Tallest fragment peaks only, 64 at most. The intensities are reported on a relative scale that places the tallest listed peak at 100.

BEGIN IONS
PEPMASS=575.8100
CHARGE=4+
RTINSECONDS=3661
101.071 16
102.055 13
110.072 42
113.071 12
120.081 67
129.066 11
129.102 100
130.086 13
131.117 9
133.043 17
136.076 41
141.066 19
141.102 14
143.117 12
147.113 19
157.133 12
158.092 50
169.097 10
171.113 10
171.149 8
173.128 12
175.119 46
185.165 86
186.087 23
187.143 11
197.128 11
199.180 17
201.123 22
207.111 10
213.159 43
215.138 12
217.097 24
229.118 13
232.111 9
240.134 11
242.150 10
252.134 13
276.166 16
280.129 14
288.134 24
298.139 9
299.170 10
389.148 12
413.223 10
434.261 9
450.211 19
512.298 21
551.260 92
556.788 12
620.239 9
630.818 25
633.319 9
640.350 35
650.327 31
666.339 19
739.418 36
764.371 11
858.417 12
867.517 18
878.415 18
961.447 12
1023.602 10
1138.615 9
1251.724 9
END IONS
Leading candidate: NALQQEN[Deamidated]HIIDGVKVQVHTR
Conf.: less likely
Next best: NALQ[Deamidated]QENHIIDGVKVQVHTR (less likely); NALQQ[Deamidated]ENHIIDGVKVQVHTR (less likely); NALQQENHIIDGVKVQVHTR selected as M+1 (less likely)
Protein match: SRA stem-loop-interacting RNA-binding protein, mitochondrial (SLIRP, Q9GZT3); Residues: 75-94
Interpreted peaks, assuming the first: 101.071: imm Q; 102.055: imm E; 110.072: imm H; 158.092: a2; 175.119: y1; 186.087: b2; 276.166: y2; 299.170: b3; 413.223: y3; 434.261: y7 2+; 512.298: y4; 640.350: y5; 739.418: y6; 867.517: y7; 1023.602: y9; 1138.615: y10; 1251.724: y11

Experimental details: Species: Homo sapiens. Recorded for this sample: strain: HUVEC (primary human umbilical vein endothelial cells); material: endothelial cells; treatment: interleukin 1-beta; extract: cytoplasmic fraction; method: Q Exactive, data-dependent acquisition, label-free. Digested with trypsin. Fragmentation used: HCD.